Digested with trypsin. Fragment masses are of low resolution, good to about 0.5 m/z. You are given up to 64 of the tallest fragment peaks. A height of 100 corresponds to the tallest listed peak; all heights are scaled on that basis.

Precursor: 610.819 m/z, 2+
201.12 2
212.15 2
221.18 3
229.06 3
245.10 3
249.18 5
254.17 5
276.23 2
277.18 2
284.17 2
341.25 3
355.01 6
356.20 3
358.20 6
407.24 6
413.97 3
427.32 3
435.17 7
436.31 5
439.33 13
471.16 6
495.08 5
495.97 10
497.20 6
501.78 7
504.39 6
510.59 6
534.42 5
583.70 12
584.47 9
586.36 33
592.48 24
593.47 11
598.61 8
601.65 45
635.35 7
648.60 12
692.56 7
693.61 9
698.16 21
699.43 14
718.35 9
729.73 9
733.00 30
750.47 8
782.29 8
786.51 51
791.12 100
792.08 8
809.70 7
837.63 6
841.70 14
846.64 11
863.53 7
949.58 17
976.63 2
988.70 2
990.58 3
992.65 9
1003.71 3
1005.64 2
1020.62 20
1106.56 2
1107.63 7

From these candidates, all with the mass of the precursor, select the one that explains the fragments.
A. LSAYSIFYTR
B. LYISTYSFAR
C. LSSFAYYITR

A; LSAYSIFYTR.

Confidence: 99%
What each peak is:
y6 786.51
precursor-H2O²⁺ 601.65
y4 586.36
y8 1020.62
y7 949.58
y5 699.43
y3 439.33
b6 635.35
y9 1107.63
b4 435.17
a4 407.24
b5-H2O 504.39
b3-H2O 254.17
b2 201.12
y2 276.23